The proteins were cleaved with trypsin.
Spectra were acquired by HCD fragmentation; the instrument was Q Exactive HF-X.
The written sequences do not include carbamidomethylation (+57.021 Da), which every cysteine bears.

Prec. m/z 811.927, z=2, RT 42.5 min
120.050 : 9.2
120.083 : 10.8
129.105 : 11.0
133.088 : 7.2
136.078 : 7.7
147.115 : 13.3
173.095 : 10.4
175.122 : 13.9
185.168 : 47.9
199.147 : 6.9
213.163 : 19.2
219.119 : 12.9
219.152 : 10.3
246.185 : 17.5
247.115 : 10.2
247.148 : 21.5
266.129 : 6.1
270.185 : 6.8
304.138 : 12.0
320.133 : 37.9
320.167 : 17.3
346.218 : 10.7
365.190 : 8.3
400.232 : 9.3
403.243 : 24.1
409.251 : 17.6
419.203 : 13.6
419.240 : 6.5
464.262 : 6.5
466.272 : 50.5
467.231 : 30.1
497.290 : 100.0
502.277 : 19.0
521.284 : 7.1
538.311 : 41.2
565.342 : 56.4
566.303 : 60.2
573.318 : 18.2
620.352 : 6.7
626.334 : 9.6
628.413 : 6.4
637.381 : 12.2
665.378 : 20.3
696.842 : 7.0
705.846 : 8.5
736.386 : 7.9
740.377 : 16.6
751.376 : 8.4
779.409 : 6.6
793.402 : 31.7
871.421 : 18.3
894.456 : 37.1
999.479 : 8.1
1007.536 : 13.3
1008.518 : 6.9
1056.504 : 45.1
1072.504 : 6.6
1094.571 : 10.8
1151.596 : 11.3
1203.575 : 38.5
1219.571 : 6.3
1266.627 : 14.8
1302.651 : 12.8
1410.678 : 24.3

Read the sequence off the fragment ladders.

With m/z 811.927 and charge 2+, the precursor has a neutral mass of 1621.839 Da.

y series, read from the C-terminus, starting from water plus a proton (19.018):
y1 175.122: +156.104 = R
y? 502.277: +327.155 = an open gap
y? 573.318: +71.041 = A
y? 736.386: +163.068 = Y
y? 793.402: +57.016 = G
y? 894.456: +101.054 = T
y? 1007.536: +113.080 = L/I
y? 1094.571: +87.035 = S
y? 1151.596: +57.025 = G
y? 1266.627: +115.031 = tentatively D
y? 1410.678: +144.051 = a mass that would fit G + S
From the end of the y ladder to the whole peptide (MH+): 212.17 = a mass that would fit L/I + V

b series (read from the N-terminus; start 1.007, a proton):
b2 213.163: +212.156 = a mass that would fit L/I + V
b3 270.185: +57.022 = G

The complement of y 1266.627 lies 87.04 from b 270.185: S

Together the steps give [212.156 Da]GS[115.031 Da]GSLTGYA[327.155 Da]R, with each open stretch written as its mass. Each L may be isoleucine.

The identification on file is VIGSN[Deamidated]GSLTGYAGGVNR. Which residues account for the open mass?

VI weighs 212.152, for the gap of 212.156.
N[Deamidated] weighs 115.027, for the gap of 115.031.
GGVN weighs 327.154, for the gap of 327.155.
Its calculated mass is 1621.806 Da, and the precursor gives 1621.839.

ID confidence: very strong, 99%
Peaks accounted for: y1+ +R (175.122); y5+ (502.277); y6+ +A (573.318); y7+ +Y (736.386); y8+ +G (793.402); y9+ +T (894.456); y10+ +L (1007.536); y11+ +S (1094.571); y12+ +G (1151.596); y13+ +N[Deamidated] (1266.627); y15+ +GS (1410.678); y15++ (705.846); b2+ +VI (213.163); b3+ +G (270.185); y15-H2O++ (696.842); a2+ (185.168); Imm-Y (136.078)